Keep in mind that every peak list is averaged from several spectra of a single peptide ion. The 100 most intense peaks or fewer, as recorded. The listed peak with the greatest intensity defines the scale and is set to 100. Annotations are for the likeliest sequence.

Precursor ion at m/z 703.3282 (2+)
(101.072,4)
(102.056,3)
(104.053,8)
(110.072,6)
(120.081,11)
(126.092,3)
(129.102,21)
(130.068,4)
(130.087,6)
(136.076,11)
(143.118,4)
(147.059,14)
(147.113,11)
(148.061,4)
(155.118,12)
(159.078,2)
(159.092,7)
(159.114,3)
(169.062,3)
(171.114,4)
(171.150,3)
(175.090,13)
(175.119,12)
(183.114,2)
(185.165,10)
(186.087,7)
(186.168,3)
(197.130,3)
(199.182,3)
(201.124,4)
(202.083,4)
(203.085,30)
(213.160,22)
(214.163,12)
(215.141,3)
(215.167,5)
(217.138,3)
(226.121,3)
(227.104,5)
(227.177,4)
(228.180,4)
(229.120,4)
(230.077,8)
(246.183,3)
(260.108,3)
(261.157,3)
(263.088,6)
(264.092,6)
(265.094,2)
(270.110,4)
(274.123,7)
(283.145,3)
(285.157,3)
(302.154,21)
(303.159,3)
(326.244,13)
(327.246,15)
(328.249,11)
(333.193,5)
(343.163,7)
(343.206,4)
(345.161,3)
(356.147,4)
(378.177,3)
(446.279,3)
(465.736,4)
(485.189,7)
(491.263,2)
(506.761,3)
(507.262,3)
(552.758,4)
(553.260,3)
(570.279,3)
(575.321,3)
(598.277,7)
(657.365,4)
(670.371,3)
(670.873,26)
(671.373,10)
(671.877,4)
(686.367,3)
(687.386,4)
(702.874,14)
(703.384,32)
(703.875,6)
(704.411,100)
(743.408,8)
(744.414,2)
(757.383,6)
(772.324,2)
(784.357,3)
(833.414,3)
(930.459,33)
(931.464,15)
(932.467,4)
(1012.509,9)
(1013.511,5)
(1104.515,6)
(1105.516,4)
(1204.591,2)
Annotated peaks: 147.113 = y1 | 333.193 = y2 | 446.279 = y3 | 575.321 = y4 | 833.414 = y6 | 930.459 = y7 | 465.736 = y7++ | 1104.515 = y8 | 552.758 = y8++ | 203.085 = b2 | 302.154 = b3 | 129.102 = y1-H2O | 130.087 = y1-NH3 | 686.367 = y5-H2O | 175.090 = a2 | 345.161 = internal AVM(+43.01) | 356.147 = internal PEE | 485.189 = internal PEEE | 598.277 = internal PEEEL | 784.357 = internal PEEELW | 102.056 = imm(E) | 104.053 = imm(M) | 159.092 = imm(W) | 303.159 = b3 iso1 | 553.260 = y8++ iso1 | 931.464 = y7 iso1 | 932.467 = y7 iso2 | 1105.516 = y8 iso1
Best candidate: MAVM(+43.01)PEEELWK
P(correct): 0.99
Mods: carbamylation on M4
Chemical formula: C62H96N14O19S2
Theoretical neutral mass: 1404.6418 Da
Intensity explained: 30%
From protein: Magnesium-transporting ATPase, P-type 1 (mgtA, P0ABB8)
Position in protein: 45-55
Species: Escherichia coli
Order taken from the database: M1-A2

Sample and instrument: Taxon: Escherichia coli. MS/MS fragmentation: HCD.